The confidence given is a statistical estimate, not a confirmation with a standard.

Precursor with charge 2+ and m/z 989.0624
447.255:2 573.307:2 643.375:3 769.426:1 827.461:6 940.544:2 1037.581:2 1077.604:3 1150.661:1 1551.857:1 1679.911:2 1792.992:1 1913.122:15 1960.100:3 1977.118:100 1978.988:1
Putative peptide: ALLQM[Oxidation]ITIHLPSPVTAQK (99%)
Calculated mass: 1976.1129 Da | Bonds covered: 9 of 17 | Specificity: one end was not made by the enzyme | Order not shown by the fragments: A1-L2, I6-I8, P11-S12, P13-V14, T15-K18
Identified fragments: [(1977.12, "parent"), (827.46, "y8"), (1077.60, "y10"), (643.38, "y6"), (940.54, "y9"), (573.31, "b5"), (447.26, "y4"), (1037.58, "b9"), (1679.91, "y15"), (1150.66, "b10"), (1792.99, "y16"), (1551.86, "y14"), (769.43, "b7-H2O")]

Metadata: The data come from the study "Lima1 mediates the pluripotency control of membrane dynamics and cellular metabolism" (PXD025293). The sample was prepared from Mus musculus. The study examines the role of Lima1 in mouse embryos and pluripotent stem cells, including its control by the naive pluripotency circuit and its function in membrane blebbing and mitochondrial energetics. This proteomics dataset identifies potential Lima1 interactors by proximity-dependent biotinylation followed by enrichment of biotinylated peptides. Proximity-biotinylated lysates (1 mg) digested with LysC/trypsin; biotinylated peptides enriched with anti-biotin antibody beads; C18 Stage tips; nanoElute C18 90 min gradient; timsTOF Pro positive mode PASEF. Experimental condition: treatment: proximity-dependent biotinylation of Lima1 interactors; extract: anti-biotin antibody enrichment of biotinylated peptides. Enzyme used for proteolysis: trypsin. The mass spectrometer used for acquisition was timsTOF Pro. These are deconvoluted peaks, so an ion of higher charge, the precursor included, can appear at its 1+ m/z.